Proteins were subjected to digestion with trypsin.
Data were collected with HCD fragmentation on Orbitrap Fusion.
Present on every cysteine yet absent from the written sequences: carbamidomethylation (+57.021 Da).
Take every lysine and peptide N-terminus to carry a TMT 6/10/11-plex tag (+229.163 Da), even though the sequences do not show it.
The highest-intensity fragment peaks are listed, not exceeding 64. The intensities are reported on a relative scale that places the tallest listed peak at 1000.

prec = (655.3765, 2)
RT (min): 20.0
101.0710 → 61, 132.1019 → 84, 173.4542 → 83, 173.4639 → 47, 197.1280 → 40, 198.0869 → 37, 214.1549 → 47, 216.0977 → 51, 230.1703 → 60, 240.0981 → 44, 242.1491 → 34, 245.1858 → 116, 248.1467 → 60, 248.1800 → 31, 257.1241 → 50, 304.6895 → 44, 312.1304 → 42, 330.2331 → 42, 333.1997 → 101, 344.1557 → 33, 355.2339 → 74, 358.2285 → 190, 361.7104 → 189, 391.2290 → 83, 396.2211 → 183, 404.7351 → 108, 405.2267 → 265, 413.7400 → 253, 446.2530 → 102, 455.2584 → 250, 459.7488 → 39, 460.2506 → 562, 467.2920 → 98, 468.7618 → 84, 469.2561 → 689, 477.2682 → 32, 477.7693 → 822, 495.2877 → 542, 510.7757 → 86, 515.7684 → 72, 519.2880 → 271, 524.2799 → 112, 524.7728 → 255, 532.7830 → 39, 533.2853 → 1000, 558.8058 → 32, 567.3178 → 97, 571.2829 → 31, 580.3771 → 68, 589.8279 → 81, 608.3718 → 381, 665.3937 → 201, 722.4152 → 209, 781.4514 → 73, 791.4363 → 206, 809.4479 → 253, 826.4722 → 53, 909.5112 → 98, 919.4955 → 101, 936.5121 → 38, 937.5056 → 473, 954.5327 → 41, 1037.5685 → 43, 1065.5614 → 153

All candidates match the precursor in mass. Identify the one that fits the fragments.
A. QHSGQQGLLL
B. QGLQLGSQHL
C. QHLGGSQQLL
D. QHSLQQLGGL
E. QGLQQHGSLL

Answer: C

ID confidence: almost certain
Fragment matches:
| m/z | ion |
|---|---|
| 533.2853 | b8²⁺ |
| 469.2561 | b7²⁺ |
| 460.2506 | b7-H2O²⁺ |
| 495.2877 | b2 |
| 937.5056 | b7 |
| 608.3718 | b3 |
| 405.2267 | b6²⁺ |
| 524.7728 | b8-NH3²⁺ |
| 809.4479 | b6 |
| 722.4152 | b5 |
| 791.4363 | b6-H2O |
| 665.3937 | b4 |
| 358.2285 | b1 |
| 361.7104 | b5²⁺ |
| 396.2211 | b6-H2O²⁺ |
| 1065.5614 | b8 |
| 245.1858 | y2 |
| 524.2799 | b8-H2O²⁺ |
| 919.4955 | b7-H2O |
| 909.5112 | a7 |
| 467.2920 | a2 |
| 132.1019 | y1 |
| 589.8279 | b9²⁺ |
| 355.2339 | y3-H2O |
| 781.4514 | a6 |
| 580.3771 | a3 |
| 101.0710 | Q immonium |
| 230.1703 | tag ion |
| 216.0977 | int. SQ |
| 257.1241 | int. QQ |
| 214.1549 | int. QL-CO |
| 1037.5685 | a8 |
| 330.2331 | a1 |
| 198.0869 | int. SQ-H2O |
| 242.1491 | int. QL |
| 344.1557 | int. SQQ |